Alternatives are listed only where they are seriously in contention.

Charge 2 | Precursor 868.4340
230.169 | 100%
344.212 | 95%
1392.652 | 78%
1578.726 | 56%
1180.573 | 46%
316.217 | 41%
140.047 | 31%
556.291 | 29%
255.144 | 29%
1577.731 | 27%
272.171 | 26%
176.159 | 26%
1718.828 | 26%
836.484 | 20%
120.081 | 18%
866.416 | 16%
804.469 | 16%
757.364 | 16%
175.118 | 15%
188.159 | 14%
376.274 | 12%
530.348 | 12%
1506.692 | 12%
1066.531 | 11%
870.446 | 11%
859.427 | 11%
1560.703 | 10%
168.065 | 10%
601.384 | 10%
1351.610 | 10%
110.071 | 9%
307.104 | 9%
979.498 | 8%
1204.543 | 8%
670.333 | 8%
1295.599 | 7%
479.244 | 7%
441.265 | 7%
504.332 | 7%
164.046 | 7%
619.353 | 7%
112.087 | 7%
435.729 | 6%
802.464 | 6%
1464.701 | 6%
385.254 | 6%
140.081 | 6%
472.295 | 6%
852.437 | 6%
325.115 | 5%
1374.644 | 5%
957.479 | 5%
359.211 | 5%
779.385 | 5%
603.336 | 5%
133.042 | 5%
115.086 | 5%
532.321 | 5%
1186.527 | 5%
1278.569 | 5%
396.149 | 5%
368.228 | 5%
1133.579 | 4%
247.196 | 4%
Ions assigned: [(175.118, "y1"), (272.171, "y2"), (385.254, "y3"), (532.321, "y4"), (619.353, "y5"), (779.385, "y6"), (866.416, "y7"), (979.498, "y8"), (1066.531, "y9"), (1180.573, "y10"), (1295.599, "y11"), (1392.652, "y12"), (344.212, "b1"), (441.265, "b2"), (556.291, "b3"), (670.333, "b4"), (757.364, "b5"), (870.446, "b6"), (957.479, "b7"), (1204.543, "b9"), (1351.610, "b10"), (1464.701, "b11"), (255.144, "y2-NH3"), (368.228, "y3-NH3"), (1278.569, "y11-NH3"), (1374.644, "y12-H2O"), (852.437, "b6-H2O"), (1186.527, "b9-H2O"), (316.217, "a1"), (859.427, "p-H2O++"), (112.087, "immonium R-NH3"), (120.081, "immonium F"), (133.042, "immonium C(cam)"), (230.169, "whole tag")]
Shortlist: {"(tmt)-NPDNSISC(cam)SFLPR": "99%"}
Modified residues: a TMT 6/10/11-plex tag on the N-terminus and carbamidomethylation on C8 | Formula: C71[13C]4H119N20[15N]O24S | Error: -1.6 ppm | Share of listed intensity explained: 64% | Bonds covered: 12 of 12 | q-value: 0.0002 | Protein's organism: Nematostella vectensis | Precursor neutral mass: 1734.853 Da | Residues whose order the peaks leave open: none

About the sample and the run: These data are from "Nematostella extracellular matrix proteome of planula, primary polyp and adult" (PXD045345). Species sampled: Nematostella vectensis. Sample conditions: material: decellularized mesoglea (extracellular matrix). The protease used was trypsin. Which instrument? Q Exactive.